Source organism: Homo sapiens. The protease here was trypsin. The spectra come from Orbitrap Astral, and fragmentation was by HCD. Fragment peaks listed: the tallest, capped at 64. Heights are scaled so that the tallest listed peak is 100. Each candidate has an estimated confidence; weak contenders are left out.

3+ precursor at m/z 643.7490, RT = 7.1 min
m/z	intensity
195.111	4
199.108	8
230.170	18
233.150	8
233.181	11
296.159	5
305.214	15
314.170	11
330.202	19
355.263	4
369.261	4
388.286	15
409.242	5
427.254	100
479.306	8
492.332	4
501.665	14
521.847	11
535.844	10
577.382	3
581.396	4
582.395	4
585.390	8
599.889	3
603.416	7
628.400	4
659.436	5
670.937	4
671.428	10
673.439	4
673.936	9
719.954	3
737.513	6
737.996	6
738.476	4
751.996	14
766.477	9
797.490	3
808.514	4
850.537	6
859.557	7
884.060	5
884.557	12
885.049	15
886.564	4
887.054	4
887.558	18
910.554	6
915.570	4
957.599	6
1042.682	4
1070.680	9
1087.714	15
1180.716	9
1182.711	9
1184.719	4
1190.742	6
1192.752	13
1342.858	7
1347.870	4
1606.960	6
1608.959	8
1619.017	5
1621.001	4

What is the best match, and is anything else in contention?
  [+304.2071]-K[+304.2071]YGLK[+304.2071]PPTL	99%

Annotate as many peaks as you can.
233.15 (y(2)) | 296.16 (internal PPT) | 305.21 (intact tag) | 330.20 (y(3)) | 369.26 (b(1)(2+)) | 409.24 (y(4)-18) | 427.25 (y(4)) | 479.31 (b(3)(2+)) | 535.84 (b(4)(2+)) | 603.42 (internal GLK[+304.2071]) | 737.51 (b(1)) | 752.00 (b(5)(2+)) | 766.48 (internal YGLK[+304.2071]) | 859.56 (y(5)) | 957.60 (b(3)) | 1042.68 (a(4)) | 1070.68 (b(4))

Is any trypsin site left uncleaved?
Yes, 1: after K1.

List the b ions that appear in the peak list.
b1, b3, b4 and b5.

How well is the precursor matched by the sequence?
That is an error of -1.5 ppm, since the calculated m/z is 643.7500.